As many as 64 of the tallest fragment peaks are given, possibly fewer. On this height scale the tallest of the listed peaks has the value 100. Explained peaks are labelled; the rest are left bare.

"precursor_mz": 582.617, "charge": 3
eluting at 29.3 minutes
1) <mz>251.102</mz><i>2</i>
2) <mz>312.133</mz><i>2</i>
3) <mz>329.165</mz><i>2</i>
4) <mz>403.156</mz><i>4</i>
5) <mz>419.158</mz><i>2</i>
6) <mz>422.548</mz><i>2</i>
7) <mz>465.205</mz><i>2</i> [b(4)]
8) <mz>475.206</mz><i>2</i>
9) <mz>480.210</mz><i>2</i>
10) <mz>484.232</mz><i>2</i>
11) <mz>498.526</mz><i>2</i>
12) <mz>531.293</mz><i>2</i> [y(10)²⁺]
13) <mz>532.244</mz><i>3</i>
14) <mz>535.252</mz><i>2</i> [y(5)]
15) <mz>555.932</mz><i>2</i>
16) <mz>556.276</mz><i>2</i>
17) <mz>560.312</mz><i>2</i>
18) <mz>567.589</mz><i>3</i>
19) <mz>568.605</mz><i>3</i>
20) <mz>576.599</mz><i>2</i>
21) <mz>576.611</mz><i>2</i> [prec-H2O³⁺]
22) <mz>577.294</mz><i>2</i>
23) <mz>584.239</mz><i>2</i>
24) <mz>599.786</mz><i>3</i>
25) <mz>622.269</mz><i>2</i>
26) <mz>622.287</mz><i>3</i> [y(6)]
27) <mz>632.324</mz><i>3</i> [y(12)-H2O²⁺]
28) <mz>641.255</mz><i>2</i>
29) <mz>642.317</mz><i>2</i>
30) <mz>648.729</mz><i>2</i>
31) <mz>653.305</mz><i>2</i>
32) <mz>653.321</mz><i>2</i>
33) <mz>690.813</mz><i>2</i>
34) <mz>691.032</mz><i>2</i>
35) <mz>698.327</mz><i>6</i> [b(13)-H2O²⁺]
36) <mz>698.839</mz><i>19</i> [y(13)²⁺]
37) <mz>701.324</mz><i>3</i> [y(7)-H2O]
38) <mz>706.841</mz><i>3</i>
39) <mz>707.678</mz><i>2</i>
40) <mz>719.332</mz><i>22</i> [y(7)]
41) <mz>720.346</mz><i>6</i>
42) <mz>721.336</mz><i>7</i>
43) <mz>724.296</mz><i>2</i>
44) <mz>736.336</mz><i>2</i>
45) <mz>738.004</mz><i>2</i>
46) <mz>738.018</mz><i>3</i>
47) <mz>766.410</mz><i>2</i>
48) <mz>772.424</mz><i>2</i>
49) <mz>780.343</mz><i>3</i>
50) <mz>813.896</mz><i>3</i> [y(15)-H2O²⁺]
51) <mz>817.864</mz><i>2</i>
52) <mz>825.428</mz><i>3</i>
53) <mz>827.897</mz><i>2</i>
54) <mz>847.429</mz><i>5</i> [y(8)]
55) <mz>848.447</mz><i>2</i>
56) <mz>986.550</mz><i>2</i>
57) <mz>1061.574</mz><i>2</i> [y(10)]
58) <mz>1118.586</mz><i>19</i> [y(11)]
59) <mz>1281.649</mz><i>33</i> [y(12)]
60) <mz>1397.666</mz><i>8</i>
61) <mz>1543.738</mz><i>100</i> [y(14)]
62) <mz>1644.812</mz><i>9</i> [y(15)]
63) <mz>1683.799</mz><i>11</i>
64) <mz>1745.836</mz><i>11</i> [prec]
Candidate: TTFDYGTIKPSSDGTR - 99%
Mods: none; Monoisotopic mass: 1744.8268 Da; Bond coverage: 10 of 15

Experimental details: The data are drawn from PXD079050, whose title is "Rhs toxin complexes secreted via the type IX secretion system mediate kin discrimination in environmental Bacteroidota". In terms of species, the sample is from Chryseobacterium nematophagum. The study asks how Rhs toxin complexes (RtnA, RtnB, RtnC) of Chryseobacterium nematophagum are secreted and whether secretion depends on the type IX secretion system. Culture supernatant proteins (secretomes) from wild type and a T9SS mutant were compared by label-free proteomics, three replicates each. Digest: trypsin. Run on timsTOF HT.